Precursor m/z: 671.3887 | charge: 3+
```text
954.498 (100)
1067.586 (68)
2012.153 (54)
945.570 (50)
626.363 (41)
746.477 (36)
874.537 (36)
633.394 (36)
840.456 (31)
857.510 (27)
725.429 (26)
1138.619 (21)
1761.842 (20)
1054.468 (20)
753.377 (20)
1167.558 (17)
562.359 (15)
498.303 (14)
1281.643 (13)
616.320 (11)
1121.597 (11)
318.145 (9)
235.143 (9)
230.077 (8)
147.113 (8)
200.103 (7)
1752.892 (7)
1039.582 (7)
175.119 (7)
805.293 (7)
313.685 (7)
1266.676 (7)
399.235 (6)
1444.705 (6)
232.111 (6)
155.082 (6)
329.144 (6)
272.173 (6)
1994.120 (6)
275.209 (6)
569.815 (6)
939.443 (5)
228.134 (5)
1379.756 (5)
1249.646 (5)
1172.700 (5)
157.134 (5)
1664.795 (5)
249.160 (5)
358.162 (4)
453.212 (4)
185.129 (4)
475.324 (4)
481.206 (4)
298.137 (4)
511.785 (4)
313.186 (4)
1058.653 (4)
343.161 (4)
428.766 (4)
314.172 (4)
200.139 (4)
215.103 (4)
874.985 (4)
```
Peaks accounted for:
147.113 y1
275.209 y2
475.324 y4
562.359 y5
633.394 y6
746.477 y7
874.537 y8
945.570 y9
1058.653 y10
1172.700 y11
399.235 b3
498.303 b4
626.363 b5
313.685 b5(2+)
725.429 b6
840.456 b7
954.498 b8
1067.586 b9
1138.619 b10
569.815 b10(2+)
1266.676 b11
1379.756 b12
857.510 y8-NH3
428.766 y8-H2O(2+)
1121.597 b10-NH3
1249.646 b11-NH3
2012.153 precursor
157.134 int(LA-CO)
185.129 int(LA)
200.103 int(AQ)
200.139 int(VQ-CO)
215.103 int(VD)
228.134 int(VQ)
230.077 int(DN)
313.186 int(LAQ)
329.144 int(VDN)
343.161 int(QVD)
ID: RLEVQVDNLAQLASSLKK
Confidence in the match: 99%
Modifications: none | Formula: C87H154N26O28 | Monoisotopic mass: 2011.1426 Da | Source protein: Uncharacterized protein (NEMVEDRAFT_v1g171362, A7SJR5) | Protein positions: 825-842 | Precursor neutral mass: 2011.144 Da | Order not fixed by the main ion series: R1-E3, S15-L16

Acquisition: In terms of species, the sample is from Nematostella vectensis. Digestion was done with trypsin. Instrument: Q Exactive. These are deconvoluted peaks, so an ion of higher charge, the precursor included, can appear at its 1+ m/z.